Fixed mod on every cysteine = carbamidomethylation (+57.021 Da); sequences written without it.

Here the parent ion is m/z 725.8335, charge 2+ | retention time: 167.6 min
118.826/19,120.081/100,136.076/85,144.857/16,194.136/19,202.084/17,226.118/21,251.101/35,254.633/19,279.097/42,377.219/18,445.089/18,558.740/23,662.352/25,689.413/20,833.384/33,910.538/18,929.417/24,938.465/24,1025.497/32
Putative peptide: YDFSFEIGDMVK (prob. 90%)
Mods: none | Calculated mass: 1449.6486 Da | Precursor mass error: +2.6 ppm | Backbone bonds with an ion: 5 of 11 | Precursor neutral mass: 1449.652 Da | Order not shown by the fragments: Y1-D2, F5-E6, I7-D9, M10-K12
Peak assignments: 120.08 (Imm-F), 136.08 (Imm-Y), 251.10 (a2), 279.10 (b2), 377.22 (y3), 662.35 (y6), 938.47 (y8), 1025.50 (y9)

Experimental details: Biological source: Physcomitrium patens. Sample conditions: material: protonema; treatment: high light; time: 1 h; mixed genotypes: wild type background (plastid roGFP2 sensor line) and gr1 knockout. enzyme=trypsin. Fragmentation was carried out by HCD, with Q Exactive as the instrument.